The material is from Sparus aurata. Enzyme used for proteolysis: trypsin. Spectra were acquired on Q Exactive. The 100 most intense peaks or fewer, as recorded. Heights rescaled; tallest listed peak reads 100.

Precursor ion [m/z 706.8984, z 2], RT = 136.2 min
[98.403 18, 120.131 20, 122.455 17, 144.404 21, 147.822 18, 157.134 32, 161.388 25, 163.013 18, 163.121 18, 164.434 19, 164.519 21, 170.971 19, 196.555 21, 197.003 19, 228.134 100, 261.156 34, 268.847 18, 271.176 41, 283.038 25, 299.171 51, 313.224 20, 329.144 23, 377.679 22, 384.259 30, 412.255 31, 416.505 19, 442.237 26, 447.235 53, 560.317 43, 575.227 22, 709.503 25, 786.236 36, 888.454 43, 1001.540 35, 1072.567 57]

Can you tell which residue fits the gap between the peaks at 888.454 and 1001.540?
Difference 113.086, in line with leucine or isoleucine (L/I) (residue mass 113.084).

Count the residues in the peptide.
Its length is 14 residues.

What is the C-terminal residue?
That is lysine (K).

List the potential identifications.
GGLIAIDNVLWGGK 0.99

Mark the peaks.
228.134 is b3; 261.156 is y3; 329.144 is int. DNV; 384.259 is a5; 412.255 is b5; 447.235 is y4; 560.317 is y5; 888.454 is y8; 1001.540 is y9; 1072.567 is y10

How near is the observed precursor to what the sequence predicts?
Error in ppm: -0.1 (calculated m/z 706.8985).